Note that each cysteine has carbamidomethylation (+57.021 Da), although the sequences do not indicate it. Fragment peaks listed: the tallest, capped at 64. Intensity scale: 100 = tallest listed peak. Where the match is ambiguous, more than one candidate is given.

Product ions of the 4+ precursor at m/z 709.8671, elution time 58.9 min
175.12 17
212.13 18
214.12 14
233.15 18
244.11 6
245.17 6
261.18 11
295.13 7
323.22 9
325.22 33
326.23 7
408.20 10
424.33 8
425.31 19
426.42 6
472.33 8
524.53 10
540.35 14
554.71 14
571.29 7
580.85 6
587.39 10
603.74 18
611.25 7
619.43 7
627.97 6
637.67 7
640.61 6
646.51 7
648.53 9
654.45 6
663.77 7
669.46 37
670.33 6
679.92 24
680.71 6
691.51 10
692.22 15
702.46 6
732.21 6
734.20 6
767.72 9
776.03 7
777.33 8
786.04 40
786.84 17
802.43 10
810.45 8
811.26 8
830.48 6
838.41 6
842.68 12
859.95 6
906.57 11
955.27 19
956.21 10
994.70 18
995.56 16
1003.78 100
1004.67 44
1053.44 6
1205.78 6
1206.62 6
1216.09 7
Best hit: LFM[Oxidation]PNLVPPKIPDGERVDFDDIHR
P(correct): 99%
Modified residues: oxidation on M3
Chemical formula: C128H198N34O37S
Monoisotopic mass: 2835.4378 Da
Precursor mass error: +0.5 ppm
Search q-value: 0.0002
Protein's organism: Mus musculus
Measured neutral mass: 2835.439 Da
Labelled peaks: y1 = 175.12 | a2 = 233.15 | b2 = 261.18 | y2-NH3 = 295.13 | b3 = 408.20 | y3 = 425.31 | y3 isotope = 426.42 | y13 3+ = 524.53 | y4 = 540.35 | b5 = 619.43 | y17 3+ = 669.46 | y11 2+ = 679.92 | y13 2+ = 786.04 | y6 = 802.43 | y14 2+ or b22 3+ = 842.68 | y15 2+ = 906.57 | y16 2+ = 955.27 | y17-H2O 2+ = 994.70 | y17 2+ = 1003.78

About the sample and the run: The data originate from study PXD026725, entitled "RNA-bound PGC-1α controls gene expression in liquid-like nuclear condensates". The sample under study is from Mus musculus. Digestion protease: trypsin. Fragment m/z values are accurate only to about 0.5.